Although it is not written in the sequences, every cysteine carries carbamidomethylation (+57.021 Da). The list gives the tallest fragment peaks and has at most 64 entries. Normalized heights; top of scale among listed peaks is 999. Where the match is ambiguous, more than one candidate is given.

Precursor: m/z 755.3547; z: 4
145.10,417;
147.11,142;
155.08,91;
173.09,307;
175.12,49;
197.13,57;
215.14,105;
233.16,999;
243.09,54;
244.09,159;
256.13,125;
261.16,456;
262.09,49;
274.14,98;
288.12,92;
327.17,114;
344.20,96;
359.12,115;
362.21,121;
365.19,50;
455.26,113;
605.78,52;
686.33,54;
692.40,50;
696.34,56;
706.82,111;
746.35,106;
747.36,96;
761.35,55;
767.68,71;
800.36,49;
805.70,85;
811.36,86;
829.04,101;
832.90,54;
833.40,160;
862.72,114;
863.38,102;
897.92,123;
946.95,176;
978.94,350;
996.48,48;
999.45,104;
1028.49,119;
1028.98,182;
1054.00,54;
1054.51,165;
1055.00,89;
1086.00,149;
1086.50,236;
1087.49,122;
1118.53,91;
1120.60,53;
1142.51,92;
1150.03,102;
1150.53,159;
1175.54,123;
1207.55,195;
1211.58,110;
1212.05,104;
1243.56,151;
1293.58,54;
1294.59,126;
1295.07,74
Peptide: FLTATADQDVYEALRDFGGHDMM[Oxidation]SLAK (prob. 55%); FLTATADQDVYEALRDFGGHDM[Oxidation]MSLAK (prob. 45%)
Same sequence; the site is what is uncertain.
Protein match: Pyruvate dehydrogenase E1 component (ace, Q6MQR6)
Protein's organism: Bdellovibrio bacteriovorus
Observed mass: 3017.390 Da
Fragment annotation, assuming the first: y1+ at 147.11, a2+ at 233.16, internal TAT-H2O at 256.13, b2+ at 261.16, internal TAT at 274.14, internal TAD at 288.12, b3-H2O+ at 344.20, internal DQD at 359.12, b3+ at 362.21, y6+ at 696.34, y7-CH4SO+ at 747.36, y22+++ at 829.04, y15++ at 832.90, y23+++ at 862.72, y17-CH4SO++ at 946.95, y17++ at 978.94, y18-CH4SO++ at 996.48, y18++ at 1028.49, y18++ 13C at 1028.98, y19-CH4SO++ at 1054.00, y19++ at 1086.00, y19++ 13C at 1086.50, y20++ at 1150.03, y20++ 13C at 1150.53, y21-CH4SO++ at 1175.54, y21++ at 1207.55, y23++ at 1293.58

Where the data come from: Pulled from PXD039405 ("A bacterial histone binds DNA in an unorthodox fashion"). Sample details: organism: Bdellovibrio bacteriovorus; material: cells; extract: whole cell extract; method: Q Exactive, HCD, 120 min gradient. Proteolysis: trypsin. MS/MS fragmentation: HCD.